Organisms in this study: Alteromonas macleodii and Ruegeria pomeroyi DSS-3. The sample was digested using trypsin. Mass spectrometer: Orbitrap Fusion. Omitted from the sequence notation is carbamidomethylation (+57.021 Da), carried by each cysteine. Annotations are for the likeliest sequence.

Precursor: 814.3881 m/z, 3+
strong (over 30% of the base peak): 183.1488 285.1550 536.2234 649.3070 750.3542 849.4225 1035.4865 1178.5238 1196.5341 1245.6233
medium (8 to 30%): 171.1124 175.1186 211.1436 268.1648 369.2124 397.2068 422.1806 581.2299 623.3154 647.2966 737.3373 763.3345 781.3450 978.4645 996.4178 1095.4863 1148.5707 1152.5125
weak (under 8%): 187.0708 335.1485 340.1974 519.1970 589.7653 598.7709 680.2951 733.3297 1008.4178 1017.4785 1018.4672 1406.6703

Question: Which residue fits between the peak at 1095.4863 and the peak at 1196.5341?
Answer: The gap amounts to 101.0478; the matching residue is threonine (T) at residue mass 101.0477.

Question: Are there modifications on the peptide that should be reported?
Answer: No reportable modification.

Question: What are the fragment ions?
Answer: y1 at 175.1186; y2 at 335.1485; y3 at 422.1806; y4 at 536.2234; y5 at 649.3070; y6 at 750.3542; y7 at 849.4225; y8 at 978.4645; y9 at 1035.4865; y10 at 1148.5707; y11 at 1245.6233; y11²⁺ at 623.3154; b2 at 171.1124; b3 at 285.1550; b7 at 737.3373; b10 at 996.4178; b11 at 1095.4863; b12 at 1196.5341; b12²⁺ at 598.7709; b13²⁺ at 647.2966; b14 at 1406.6703; y4-NH3 at 519.1970; y6-NH3 at 733.3297; y9-H2O at 1017.4785; y9-NH3 at 1018.4672; b12-H2O at 1178.5238; b12-H2O²⁺ at 589.7653; internal PI-CO at 183.1488; internal GE at 187.0708; internal PI at 211.1436; internal PIG at 268.1648; internal TPIG at 369.2124; internal PIGE at 397.2068; internal PSHGSD at 581.2299

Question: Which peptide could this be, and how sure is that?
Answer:
1. AVNMPSHGSDVTPIGEVTLNSCR (near certain)

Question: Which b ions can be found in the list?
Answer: b2, b3, b7, b10, b11, b12, b13 and b14.

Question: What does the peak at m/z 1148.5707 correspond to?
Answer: The m/z 1148.5707 peak is y10, meaning the last 10 residues (IGEVTLNSCR), charge 1+.